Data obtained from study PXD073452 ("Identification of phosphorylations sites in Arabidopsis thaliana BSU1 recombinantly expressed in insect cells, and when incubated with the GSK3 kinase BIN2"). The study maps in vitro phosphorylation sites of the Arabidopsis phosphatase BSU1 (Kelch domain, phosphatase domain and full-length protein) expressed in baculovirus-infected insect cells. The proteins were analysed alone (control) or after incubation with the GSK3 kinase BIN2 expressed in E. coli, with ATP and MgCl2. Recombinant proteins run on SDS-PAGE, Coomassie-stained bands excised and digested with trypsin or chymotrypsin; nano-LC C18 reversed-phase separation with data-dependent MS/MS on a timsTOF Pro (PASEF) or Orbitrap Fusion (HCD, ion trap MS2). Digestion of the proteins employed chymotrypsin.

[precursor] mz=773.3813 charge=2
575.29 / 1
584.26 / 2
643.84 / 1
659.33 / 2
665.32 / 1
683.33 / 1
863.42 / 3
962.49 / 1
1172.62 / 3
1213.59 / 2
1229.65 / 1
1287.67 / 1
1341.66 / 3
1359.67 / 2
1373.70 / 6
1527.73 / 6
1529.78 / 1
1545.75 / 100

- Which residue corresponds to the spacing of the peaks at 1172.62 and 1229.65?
  For a gap of 57.03, the match is glycine (G), with residue mass 57.02.

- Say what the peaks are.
  * 575.29 = y5
* 863.42 = y7 +C[Carbamidomethyl]K
* 962.49 = y8 +V
* 1172.62 = y10 +PL
* 1229.65 = y11 +G
* 643.84 = y12^2 +G
* 1373.70 = y13 +S
* 584.26 = b7
* 683.33 = b8 +V
* 1213.59 = b12
* 1341.66 = b14 +GA
* 665.32 = b8-H2O
* 1545.75 = prec

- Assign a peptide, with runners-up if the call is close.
  GDSGGPLVC[Carbamidomethyl]KKNGAW
Posterior probability: 99%